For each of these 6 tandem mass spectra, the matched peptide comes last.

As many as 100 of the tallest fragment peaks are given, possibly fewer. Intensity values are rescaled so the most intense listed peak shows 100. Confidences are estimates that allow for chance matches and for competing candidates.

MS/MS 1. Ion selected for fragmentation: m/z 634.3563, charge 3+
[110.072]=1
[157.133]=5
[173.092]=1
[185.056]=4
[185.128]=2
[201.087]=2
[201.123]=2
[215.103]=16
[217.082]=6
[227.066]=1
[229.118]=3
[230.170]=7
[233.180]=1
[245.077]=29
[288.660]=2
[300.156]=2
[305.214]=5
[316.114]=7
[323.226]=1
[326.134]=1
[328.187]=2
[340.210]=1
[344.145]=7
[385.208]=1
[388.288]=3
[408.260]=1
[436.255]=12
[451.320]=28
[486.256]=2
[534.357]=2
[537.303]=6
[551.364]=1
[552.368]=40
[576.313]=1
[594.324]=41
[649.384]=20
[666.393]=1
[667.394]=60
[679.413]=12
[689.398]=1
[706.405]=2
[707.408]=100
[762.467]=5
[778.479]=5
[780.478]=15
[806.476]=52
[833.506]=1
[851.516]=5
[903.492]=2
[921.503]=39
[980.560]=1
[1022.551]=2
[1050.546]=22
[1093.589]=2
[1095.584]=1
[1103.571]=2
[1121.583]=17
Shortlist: {"[TMTpro]-MTGLVDEAIDTK[TMTpro]": "secure, 99%"}
Matched peaks:
  707.408 b4
  667.394 y3
  806.476 b5
  594.324 b3
  552.368 y2
  921.503 b6
  245.077 internal-DE
  451.320 y1
  1050.546 b7
  649.384 y3-H2O
  1121.583 b8
  215.103 internal-VD
  780.478 y4
  436.255 b1
  679.413 a4
  316.114 internal-DEA
  344.145 internal-VDE
  537.303 b2
  217.082 internal-DT
  762.467 y4-H2O
  305.214 tag ion
  157.133 internal-AI-CO
  778.479 a5
  851.516 y5
  229.118 internal-ID
  201.087 internal-EA
  185.128 internal-AI
  1022.551 a7
  534.357 y2-H2O
  328.187 internal-LVD
  1093.589 a8
  903.492 b6-H2O
  201.123 internal-ID-CO
  300.156 internal-AID
  1103.571 b8-H2O
  227.066 internal-DE-H2O
  408.260 a1
  689.398 b4-H2O
  576.313 b3-H2O
  173.092 internal-EA-CO
  326.134 internal-VDE-H2O
  980.560 y6
  833.506 y5-H2O
  1095.584 y7
  385.208 internal-GLVD

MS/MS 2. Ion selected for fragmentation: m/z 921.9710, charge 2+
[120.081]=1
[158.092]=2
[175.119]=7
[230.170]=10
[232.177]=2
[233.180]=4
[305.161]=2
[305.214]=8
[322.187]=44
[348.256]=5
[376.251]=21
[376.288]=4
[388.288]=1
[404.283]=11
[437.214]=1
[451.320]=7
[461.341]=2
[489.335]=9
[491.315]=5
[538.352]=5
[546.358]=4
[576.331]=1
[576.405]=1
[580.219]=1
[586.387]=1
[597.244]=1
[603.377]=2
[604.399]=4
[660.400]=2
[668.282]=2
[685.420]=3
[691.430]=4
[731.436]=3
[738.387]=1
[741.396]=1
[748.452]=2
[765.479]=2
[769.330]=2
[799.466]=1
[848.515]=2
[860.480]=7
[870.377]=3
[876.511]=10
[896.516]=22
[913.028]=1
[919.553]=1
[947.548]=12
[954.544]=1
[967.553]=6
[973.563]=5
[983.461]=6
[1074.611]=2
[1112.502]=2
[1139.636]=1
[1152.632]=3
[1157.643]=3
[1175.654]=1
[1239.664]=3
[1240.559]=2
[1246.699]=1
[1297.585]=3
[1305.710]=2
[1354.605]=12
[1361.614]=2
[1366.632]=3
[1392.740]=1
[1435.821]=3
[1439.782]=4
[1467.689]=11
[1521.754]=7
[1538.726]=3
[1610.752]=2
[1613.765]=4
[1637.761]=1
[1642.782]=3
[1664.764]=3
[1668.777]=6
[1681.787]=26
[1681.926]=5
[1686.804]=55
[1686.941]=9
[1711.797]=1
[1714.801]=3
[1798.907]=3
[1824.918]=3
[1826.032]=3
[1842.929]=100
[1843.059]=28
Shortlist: {"[TMTpro]-ALGGGAELTTAC[Carbamidomethyl]DFR": "secure, 99%"}
Matched peaks:
  1842.929 prec
  322.187 y2
  376.251 b1
  1354.605 y13
  1467.689 y14
  489.335 b2
  305.214 tag ion
  860.480 b7
  1521.754 b13
  175.119 y1
  983.461 y8
  348.256 a1
  973.563 b8
  546.358 b3
  731.436 b6
  1297.585 y12
  870.377 y7
  1157.643 b10-H2O
  1074.611 b9
  1240.559 y11
  769.330 y6
  305.161 y2-NH3
  660.400 b5
  603.377 b4
  461.341 a2
  668.282 y5
  1112.502 y9
  158.092 y1-NH3
  1246.699 b11
  597.244 y4
  580.219 y4-NH3
  120.081 Imm-F
  437.214 y3
  1175.654 b10

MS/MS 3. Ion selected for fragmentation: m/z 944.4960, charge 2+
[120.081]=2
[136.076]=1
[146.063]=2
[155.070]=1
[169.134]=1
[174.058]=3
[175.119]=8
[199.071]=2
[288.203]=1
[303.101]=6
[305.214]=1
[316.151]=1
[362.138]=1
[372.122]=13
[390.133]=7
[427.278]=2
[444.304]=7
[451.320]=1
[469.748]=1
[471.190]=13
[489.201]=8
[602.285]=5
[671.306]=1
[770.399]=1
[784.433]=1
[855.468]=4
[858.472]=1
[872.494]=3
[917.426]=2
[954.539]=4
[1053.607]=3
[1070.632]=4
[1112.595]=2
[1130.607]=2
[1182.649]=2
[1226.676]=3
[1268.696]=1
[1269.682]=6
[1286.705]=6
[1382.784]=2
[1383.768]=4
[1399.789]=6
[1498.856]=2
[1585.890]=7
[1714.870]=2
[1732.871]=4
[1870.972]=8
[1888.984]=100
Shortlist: {"[Acetyl]-MESVLSEVVALEDLRR": "secure, 99%"}
Matched peaks:
  372.122 b3-H2O
  471.190 b4-H2O
  489.201 b4
  175.119 y1
  1585.890 y14
  444.304 y3
  390.133 b3
  1269.682 y11-NH3
  1399.789 y12
  303.101 b2
  1286.705 y11
  602.285 b5
  855.468 y7-NH3
  954.539 y8-NH3
  1070.632 y9
  872.494 y7
  174.058 b1
  1053.607 y9-NH3
  1182.649 y10-NH3
  1498.856 y13
  146.063 a1
  917.426 b8
  427.278 y3-NH3
  362.138 a3
  1268.696 y11-H2O
  784.433 y6-NH3
  316.151 internal-ESV
  671.306 b6-H2O

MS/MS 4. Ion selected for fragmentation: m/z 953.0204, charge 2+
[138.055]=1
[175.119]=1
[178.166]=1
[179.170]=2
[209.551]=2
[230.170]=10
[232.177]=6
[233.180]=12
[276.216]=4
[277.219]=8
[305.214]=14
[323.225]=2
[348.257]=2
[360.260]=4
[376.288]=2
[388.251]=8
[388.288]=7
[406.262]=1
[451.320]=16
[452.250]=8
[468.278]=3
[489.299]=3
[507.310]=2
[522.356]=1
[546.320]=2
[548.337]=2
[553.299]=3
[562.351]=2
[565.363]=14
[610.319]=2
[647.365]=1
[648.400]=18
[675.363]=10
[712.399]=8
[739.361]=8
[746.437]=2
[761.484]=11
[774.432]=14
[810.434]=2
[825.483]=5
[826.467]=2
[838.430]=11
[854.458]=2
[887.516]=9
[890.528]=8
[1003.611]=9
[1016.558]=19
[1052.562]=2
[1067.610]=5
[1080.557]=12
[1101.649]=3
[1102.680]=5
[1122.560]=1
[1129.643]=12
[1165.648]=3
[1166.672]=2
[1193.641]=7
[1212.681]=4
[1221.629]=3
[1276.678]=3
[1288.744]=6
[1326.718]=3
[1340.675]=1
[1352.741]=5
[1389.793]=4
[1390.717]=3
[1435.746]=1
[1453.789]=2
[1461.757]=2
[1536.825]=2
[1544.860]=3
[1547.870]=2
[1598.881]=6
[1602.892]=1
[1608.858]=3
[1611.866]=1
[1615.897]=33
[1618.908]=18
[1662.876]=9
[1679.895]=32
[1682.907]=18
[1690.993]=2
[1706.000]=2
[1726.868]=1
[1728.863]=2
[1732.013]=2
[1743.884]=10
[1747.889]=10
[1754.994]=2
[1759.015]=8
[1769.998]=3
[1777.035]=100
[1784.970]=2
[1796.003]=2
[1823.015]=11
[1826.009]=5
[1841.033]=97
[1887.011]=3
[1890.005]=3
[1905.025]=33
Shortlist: {"[TMTpro]-M[Oxidation]TGEVLEIM[Oxidation]NK[TMTpro]": "probable, 90%"}
Matched peaks:
  1905.025 prec
  1016.558 b7-CH4SO
  648.400 y3-CH4SO
  451.320 y1
  565.363 y2
  305.214 tag ion
  774.432 b5-CH4SO
  1129.643 b8-CH4SO
  1080.557 b7
  761.484 y4-CH4SO
  838.430 b5
  675.363 b4-CH4SO
  887.516 b6-CH4SO
  1003.611 y6-CH4SO
  712.399 y3
  452.250 b1
  739.361 b4
  890.528 y5-CH4SO
  1193.641 b8
  1288.744 y9-CH4SO
  1067.610 y6
  1352.741 y9
  825.483 y4
  1102.680 y7-CH4SO
  1389.793 y10-CH4SO
  1276.678 b9-CH4SO
  489.299 b2-CH4SO
  1165.648 a8
  553.299 b2
  1390.717 b10-CH4SO
  1166.672 y7
  1453.789 y10
  810.434 a5
  546.320 b3-CH4SO
  610.319 b3
  548.337 y2-NH3
  1052.562 a7
  1340.675 b9

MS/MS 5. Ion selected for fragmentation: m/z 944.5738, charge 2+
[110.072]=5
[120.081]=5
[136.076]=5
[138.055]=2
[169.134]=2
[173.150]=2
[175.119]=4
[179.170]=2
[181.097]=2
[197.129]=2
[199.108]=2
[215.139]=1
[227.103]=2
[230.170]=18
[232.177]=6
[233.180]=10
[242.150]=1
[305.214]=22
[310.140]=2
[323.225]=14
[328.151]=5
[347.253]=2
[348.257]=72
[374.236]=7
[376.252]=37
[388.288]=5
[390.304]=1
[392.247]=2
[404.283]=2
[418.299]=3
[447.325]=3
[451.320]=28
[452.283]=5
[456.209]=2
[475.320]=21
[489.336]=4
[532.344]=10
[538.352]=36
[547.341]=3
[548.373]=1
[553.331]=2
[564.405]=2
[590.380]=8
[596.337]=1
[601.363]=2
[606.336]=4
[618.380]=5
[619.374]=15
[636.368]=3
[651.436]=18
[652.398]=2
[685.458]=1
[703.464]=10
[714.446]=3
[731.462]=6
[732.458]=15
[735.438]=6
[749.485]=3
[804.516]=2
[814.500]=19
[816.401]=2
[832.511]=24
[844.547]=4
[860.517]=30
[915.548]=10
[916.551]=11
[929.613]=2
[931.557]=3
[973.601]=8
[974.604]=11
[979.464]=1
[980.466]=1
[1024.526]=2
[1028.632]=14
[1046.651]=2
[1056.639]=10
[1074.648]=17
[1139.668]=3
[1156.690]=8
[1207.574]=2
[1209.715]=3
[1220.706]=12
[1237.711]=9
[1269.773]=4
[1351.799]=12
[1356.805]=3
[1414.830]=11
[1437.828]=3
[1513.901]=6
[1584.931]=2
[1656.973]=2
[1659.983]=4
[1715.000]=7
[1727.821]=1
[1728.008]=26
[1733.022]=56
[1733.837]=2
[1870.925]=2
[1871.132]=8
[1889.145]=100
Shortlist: {"[TMTpro]-AVGSLQLTYISK[TMTpro]": "secure, 99%"}
Matched peaks:
  348.257 a1
  376.252 b1
  538.352 y2
  860.517 b6
  451.320 y1
  305.214 tag ion
  475.320 b2
  814.500 y4
  651.436 y3
  1074.648 b8
  619.374 b4
  732.458 b5
  1028.632 y6
  916.551 y5 13C
  915.548 y5
  532.344 b3
  1056.639 b8-H2O
  1237.711 b9
  973.601 b7
  1156.690 y7
  136.076 Imm-Y
  1269.773 y8
  1437.828 b11
  447.325 a2
  1139.668 y7-NH3
  714.446 b5-H2O
  1356.805 y9
  1209.715 a9
  601.363 b4-H2O
  1046.651 a8
  197.129 internal-LT-H2O
  242.150 internal-LQ
  215.139 internal-LT

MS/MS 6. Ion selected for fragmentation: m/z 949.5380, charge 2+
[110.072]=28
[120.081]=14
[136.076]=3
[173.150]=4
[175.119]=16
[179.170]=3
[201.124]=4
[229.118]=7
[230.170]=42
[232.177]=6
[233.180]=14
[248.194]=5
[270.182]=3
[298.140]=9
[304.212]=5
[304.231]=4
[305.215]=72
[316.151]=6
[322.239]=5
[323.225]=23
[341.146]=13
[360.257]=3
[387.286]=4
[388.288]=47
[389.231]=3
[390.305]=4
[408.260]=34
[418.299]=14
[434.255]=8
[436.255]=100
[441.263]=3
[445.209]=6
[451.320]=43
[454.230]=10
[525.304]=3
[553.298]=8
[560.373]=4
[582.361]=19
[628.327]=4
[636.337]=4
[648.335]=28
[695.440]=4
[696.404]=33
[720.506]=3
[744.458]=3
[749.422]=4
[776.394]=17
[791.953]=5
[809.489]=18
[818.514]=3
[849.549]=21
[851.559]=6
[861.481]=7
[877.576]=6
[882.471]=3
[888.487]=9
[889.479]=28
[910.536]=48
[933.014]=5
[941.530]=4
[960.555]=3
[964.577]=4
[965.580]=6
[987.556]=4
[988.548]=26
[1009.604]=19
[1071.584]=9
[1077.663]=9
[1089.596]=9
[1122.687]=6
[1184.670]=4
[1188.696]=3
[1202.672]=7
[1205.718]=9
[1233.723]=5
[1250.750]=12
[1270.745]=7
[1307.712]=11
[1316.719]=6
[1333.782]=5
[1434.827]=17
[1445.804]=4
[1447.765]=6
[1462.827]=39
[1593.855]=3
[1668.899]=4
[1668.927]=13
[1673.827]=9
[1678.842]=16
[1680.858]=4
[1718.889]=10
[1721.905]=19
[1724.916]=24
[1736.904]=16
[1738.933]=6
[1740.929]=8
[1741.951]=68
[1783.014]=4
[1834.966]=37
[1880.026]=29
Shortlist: {"[TMTpro]-MPDQLVTLNMK[TMTpro]": "secure, 99%"}
Matched peaks:
  436.255 b1
  305.215 tag ion
  910.536 y5
  451.320 y1
  1462.827 y10
  408.260 a1
  696.404 y3
  889.479 b5
  648.335 b3
  988.548 b6
  1009.604 y6
  582.361 y2
  809.489 y4
  776.394 b4
  341.146 internal-PDQ
  1250.750 y8
  454.230 internal-PDQL
  1089.596 b7
  1071.584 b7-H2O
  553.298 internal-PDQLV
  1202.672 b8
  861.481 a5
  1316.719 b9
  1447.765 b10
  1122.687 y7
  1233.723 y8-NH3
  1445.804 y10-NH3
  1184.670 b8-H2O
  960.555 a6

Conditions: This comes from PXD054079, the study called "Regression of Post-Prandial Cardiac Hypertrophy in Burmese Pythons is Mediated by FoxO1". The sample under study is from Python bivittatus. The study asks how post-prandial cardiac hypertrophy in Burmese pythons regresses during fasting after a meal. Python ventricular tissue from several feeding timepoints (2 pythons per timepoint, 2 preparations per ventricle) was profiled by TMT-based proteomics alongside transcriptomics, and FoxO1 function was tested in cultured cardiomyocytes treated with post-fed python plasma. Ventricle lysed in SDS buffer, reduced/alkylated, SP3 digestion with Lys-C/trypsin, TMTpro 16-plex labelling, high-pH reversed-phase fractionation into 12 fractions, nano C18 LC on Q Exactive HF-X, HCD MS2 data-dependent top-15. The protease used was trypsin. Tandem mass spectra were obtained on Q Exactive HF-X. Processing: isotope clusters collapsed and converted to charge 1; other peaks left as measured.